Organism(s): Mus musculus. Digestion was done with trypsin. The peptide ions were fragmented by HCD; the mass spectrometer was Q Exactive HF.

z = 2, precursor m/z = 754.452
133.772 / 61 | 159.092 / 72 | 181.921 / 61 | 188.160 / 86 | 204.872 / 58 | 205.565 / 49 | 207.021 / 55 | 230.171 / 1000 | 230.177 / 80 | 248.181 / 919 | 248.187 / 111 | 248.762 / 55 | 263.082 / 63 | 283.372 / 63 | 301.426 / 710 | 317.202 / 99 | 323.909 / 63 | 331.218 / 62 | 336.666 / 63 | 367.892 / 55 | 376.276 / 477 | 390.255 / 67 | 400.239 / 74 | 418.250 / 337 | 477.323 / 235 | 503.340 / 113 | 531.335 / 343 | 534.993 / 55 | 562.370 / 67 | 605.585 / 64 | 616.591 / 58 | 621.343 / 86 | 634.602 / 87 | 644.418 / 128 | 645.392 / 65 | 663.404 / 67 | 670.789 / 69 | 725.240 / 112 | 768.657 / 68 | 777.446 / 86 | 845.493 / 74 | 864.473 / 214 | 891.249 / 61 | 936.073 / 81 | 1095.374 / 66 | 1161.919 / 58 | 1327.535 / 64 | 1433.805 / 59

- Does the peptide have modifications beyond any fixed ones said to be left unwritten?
  Yes, this peptide carries a TMT 6/10/11-plex tag on the N-terminus and a TMT 6/10/11-plex tag on K9.

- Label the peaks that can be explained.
  376.276 is y1 +K[TMT6plex], 477.323 is y2 +T, 663.404 is y3 +W, 777.446 is y4 +N, 864.473 is y5 +S, 317.202 is b1 +[TMT6plex]-S, 418.250 is b2 +T, 531.335 is b3 +I, 644.418 is b4 +L, 845.493 is b6 +SN, 645.392 is y3-H2O, 400.239 is b2-H2O, 390.255 is a2, 503.340 is a3, 159.092 is imm W, 230.171 is whole tag

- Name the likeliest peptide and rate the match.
  [TMT6plex]-STILSNWTK[TMT6plex] (prob. 0.99)